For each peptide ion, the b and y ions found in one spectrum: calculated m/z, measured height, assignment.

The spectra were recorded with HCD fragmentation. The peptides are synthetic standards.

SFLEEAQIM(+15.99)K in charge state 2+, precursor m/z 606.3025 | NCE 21
[147.113, 355] [y1]; [235.108, 999] [b2]; [294.148, 200] [y2]
[348.192, 369] [b3]; [407.232, 130] [y3]; [432.710, 124] [y7^2]
[477.234, 166] [b4]; [489.252, 715] [y8^2]; [535.291, 284] [y4]
[562.786, 188] [y9^2]; [677.314, 148] [b6]; [735.371, 706] [y6]
[864.413, 858] [y7]; [977.497, 869] [y8]

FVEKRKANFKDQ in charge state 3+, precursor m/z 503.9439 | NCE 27
[147.076, 25] [y1]; [247.144, 35] [b2]; [262.103, 11] [y2]
[394.742, 12] [b6^2]; [504.282, 999] [b4]; [567.823, 34] [y9^2]
[624.864, 21] [b10^2]; [632.344, 189] [y10^2]; [681.878, 32] [y11^2]
[682.378, 50] [b11^2]

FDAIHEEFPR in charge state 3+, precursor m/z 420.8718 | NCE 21
[136.589, 1] [y2^2]; [175.119, 7] [y1]; [210.124, 1] [y3^2]
[263.103, 131] [b2]; [272.172, 35] [y2]; [292.645, 17] [b5^2]
[334.140, 15] [b3]; [339.166, 2] [y5^2]; [357.166, 8] [b6^2]
[407.696, 282] [y6^2]; [419.240, 34] [y3]; [421.688, 6] [b7^2]
[447.224, 3] [b4]; [464.238, 94] [y7^2]; [499.756, 547] [y8^2]
[548.283, 88] [y4]; [557.270, 999] [y9^2]; [584.283, 5] [b5]
[677.325, 75] [y5]; [814.384, 47] [y6]; [842.368, 7] [b7]
[927.468, 2] [y7]

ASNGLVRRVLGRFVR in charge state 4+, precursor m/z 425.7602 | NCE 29
[159.076, 118] [b2]; [175.119, 243] [y1]; [211.132, 38] [y3^2]
[274.187, 17] [y2]; [289.182, 4] [y4^2]; [317.693, 6] [y5^2]
[330.141, 6] [b4]; [334.882, 24] [y8^3]; [374.235, 19] [y6^2]
[386.916, 12] [y9^3]; [419.939, 21] [y10^3]; [421.256, 999] [y3]
[423.769, 77] [y7^2]; [427.262, 106] [b12^3]; [427.751, 52] [b8^2]
[457.633, 18] [y11^3]; [476.285, 23] [b13^3]; [476.641, 137] [y12^3]
[509.307, 451] [b14^3]; [514.655, 390] [y13^3]; [533.828, 10] [b10^2]
[543.666, 532] [y14^3]; [562.338, 26] [b11^2]

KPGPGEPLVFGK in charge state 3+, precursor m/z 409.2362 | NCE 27
[147.113, 103] [y1]; [176.105, 21] [y3^2]; [204.134, 375] [y2]
[219.129, 9] [b5^2]; [225.639, 37] [y4^2]; [226.155, 323] [b2]
[283.176, 89] [b3]; [283.650, 53] [b6^2]; [330.708, 999] [y6^2]
[332.177, 136] [b7^2]; [351.203, 717] [y3]; [380.229, 23] [b4]
[388.719, 22] [b8^2]; [437.251, 335] [b5]; [438.253, 36] [b9^2]
[450.271, 890] [y4]; [563.355, 334] [y5]; [566.293, 868] [b6]
[660.408, 572] [y6]; [663.346, 93] [b7]; [776.430, 232] [b8]
[875.499, 24] [b9]

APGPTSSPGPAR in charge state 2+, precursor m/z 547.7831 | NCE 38
[169.097, 443] [b2]; [175.119, 459] [y1]; [226.119, 224] [b3]
[323.171, 79] [b4]; [343.209, 57] [y3]; [400.230, 68] [y4]
[435.227, 317] [y9^2]; [463.738, 62] [y10^2]; [497.283, 515] [y5]
[512.265, 480] [y11^2]; [584.315, 292] [y6]; [671.347, 390] [y7]
[772.395, 340] [y8]; [869.448, 320] [y9]; [926.469, 999] [y10]
[1023.522, 60] [y11]

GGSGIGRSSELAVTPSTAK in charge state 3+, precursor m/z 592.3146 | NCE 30
[115.050, 55] [b2]; [147.113, 198] [y1]; [202.082, 81] [b3]
[218.150, 63] [y2]; [252.145, 80] [y5^2]; [259.104, 68] [b4]
[302.669, 91] [y6^2]; [319.198, 79] [y3]; [352.203, 34] [y7^2]
[372.188, 52] [b5]; [406.230, 69] [y4]; [444.712, 75] [b10^2]
[501.254, 174] [b11^2]; [503.282, 985] [y5]; [508.785, 40] [y10^2]
[536.773, 161] [b12^2]; [586.307, 136] [b13^2]; [604.330, 999] [y6]
[636.831, 88] [b14^2]; [702.378, 721] [y14^2]; [703.398, 964] [y7]
[728.873, 50] [b16^2]; [758.920, 187] [y15^2]; [774.436, 720] [y8]
[787.431, 215] [y16^2]; [830.947, 62] [y17^2]; [887.520, 113] [y9]
[888.417, 572] [b10]; [1001.501, 177] [b11]; [1072.538, 308] [b12]

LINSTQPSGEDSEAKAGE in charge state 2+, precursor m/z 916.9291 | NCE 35
[205.082, 87] [y2]; [227.175, 903] [b2]; [341.218, 884] [b3]
[404.214, 446] [y4]; [428.250, 191] [b4]; [475.251, 372] [y5]
[529.298, 97] [b5]; [604.294, 107] [y6]; [657.357, 158] [b6]
[691.326, 273] [y7]; [806.353, 92] [y8]; [992.417, 120] [y10]
[1176.501, 999] [y12]

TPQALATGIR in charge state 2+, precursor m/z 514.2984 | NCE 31
[175.119, 168] [y1]; [199.108, 200] [b2]; [327.166, 70] [b3]
[345.224, 73] [y3]; [398.203, 155] [b4]; [415.248, 29] [y8^2]
[446.272, 211] [y4]; [463.775, 999] [y9^2]; [511.287, 52] [b5]
[517.309, 426] [y5]; [582.325, 51] [b6]; [630.393, 380] [y6]
[701.430, 562] [y7]; [829.489, 391] [y8]

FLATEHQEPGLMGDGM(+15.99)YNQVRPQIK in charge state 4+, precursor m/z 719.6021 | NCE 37
[147.113, 950] [y1]; [260.197, 358] [y2]; [261.160, 999] [b2]
[332.197, 202] [b3]; [485.308, 706] [y4]; [555.764, 184] [b10^2]
[573.325, 260] [y9^2]; [641.409, 987] [y5]; [740.478, 638] [y6]
[761.378, 349] [y13^2]; [826.898, 201] [y14^2]; [827.405, 587] [b7]
[868.536, 402] [y7]; [956.447, 434] [b8]; [960.477, 275] [y17^2]
[982.579, 731] [y8]; [1110.521, 419] [b10]; [1145.643, 814] [y9]
[1157.557, 183] [y20^2]; [1223.605, 270] [b11]

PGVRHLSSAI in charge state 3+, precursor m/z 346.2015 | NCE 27
[132.102, 999] [y1]; [155.081, 105] [b2]; [274.159, 157] [b5^2]
[330.701, 343] [b6^2]; [374.217, 779] [b7^2]; [410.251, 98] [b4]
[417.733, 608] [b8^2]; [453.251, 471] [b9^2]; [547.310, 519] [b5]
[660.394, 88] [b6]